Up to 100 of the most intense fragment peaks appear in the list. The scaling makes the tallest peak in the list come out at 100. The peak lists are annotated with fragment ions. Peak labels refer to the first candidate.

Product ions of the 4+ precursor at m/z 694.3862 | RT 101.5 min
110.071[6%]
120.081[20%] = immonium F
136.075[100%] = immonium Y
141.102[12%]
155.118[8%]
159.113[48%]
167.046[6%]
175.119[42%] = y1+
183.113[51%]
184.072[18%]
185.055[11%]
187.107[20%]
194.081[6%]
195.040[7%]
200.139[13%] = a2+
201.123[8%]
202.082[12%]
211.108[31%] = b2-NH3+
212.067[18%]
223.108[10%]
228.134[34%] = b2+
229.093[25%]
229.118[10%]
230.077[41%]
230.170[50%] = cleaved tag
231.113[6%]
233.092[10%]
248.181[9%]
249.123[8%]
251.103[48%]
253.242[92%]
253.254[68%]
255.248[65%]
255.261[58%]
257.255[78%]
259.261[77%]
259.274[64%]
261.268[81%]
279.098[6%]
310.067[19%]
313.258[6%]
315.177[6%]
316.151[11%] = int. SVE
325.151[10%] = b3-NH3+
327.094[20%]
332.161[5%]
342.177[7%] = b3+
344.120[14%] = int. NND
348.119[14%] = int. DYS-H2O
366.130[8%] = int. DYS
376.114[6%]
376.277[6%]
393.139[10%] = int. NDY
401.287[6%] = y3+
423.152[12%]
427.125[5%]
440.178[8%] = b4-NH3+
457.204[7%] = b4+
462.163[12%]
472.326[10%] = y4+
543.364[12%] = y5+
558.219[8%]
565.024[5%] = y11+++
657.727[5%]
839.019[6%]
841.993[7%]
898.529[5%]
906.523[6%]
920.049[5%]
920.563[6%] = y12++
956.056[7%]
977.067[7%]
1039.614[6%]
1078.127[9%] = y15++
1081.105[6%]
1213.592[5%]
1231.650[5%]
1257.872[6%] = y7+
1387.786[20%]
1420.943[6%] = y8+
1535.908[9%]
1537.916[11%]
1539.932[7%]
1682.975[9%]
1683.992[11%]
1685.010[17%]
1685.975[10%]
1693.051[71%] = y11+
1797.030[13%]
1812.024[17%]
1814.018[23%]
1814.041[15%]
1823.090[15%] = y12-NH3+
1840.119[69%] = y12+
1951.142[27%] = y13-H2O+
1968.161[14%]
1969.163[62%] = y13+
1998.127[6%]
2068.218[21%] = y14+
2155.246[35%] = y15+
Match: LNNDYSVEFGSQYK(tmt)K(tmt)AALLR (prob. 99%)
Modifications: a TMT 6/10/11-plex tag on K14 and a TMT 6/10/11-plex tag on K15
Precursor mass error: -0.4 ppm
Backbone bonds with an ion: 14 of 19
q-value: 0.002
Residues whose order the peaks leave open: L1-N2, G10-Q12

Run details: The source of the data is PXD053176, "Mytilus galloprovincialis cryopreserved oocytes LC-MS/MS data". Derived from Mytilus galloprovincialis. The sample: material: oocytes; multiplexed conditions: seawater control, DMSO 1.5 M, ethylene glycol 1.5 M, each cryoprotectant with flash freezing or monitored slow freezing; fraction: 8. Proteins were subjected to digestion with trypsin. Acquisition instrument: LTQ Orbitrap Elite.